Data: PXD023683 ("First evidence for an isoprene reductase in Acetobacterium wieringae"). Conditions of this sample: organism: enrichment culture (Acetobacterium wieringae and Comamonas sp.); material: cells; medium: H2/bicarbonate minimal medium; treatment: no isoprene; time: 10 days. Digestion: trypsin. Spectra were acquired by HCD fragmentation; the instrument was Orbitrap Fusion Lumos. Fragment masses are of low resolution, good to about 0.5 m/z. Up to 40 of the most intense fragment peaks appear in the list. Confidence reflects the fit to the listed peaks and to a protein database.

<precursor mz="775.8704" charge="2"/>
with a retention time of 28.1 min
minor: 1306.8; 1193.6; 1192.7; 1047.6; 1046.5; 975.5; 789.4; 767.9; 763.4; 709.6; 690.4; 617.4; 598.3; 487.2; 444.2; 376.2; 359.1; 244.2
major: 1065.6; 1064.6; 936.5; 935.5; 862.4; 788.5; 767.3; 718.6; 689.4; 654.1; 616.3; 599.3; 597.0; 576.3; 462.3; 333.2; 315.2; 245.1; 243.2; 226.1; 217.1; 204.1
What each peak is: y2 = 204.1, a2 = 217.1, b2 = 245.1, y3-H2O = 315.2, y3 = 333.2, b3 = 359.1, y4-H2O = 444.2, y4 = 462.3, b4 = 487.2, y5 = 576.3, y10(2+) = 597.0, b5-H2O = 598.3, b5-NH3 = 599.3, b5 = 616.3, b5 isotope = 617.4, y11(2+) = 654.1, y6 = 689.4, y6 isotope = 690.4, y12-H2O(2+) = 709.6, y12(2+) = 718.6, b6 = 763.4, prec-H2O(2+) = 767.3, y7 = 788.5, y7 isotope = 789.4, b7 = 862.4, y8 = 935.5, y8 isotope = 936.5, b8 = 975.5, y9-H2O = 1046.5, y9-NH3 = 1047.6, y9 = 1064.6, y9 isotope = 1065.6, y10 = 1192.7, y10 isotope = 1193.6, y11 = 1306.8
First choice: DENKEFVLNEEGK [secure]
Modified residues: none
Calculated mass: 1549.7260 Da
Precursor error: +0.1 ppm
Intensity explained: 92%
Backbone bonds with an ion: 11 of 12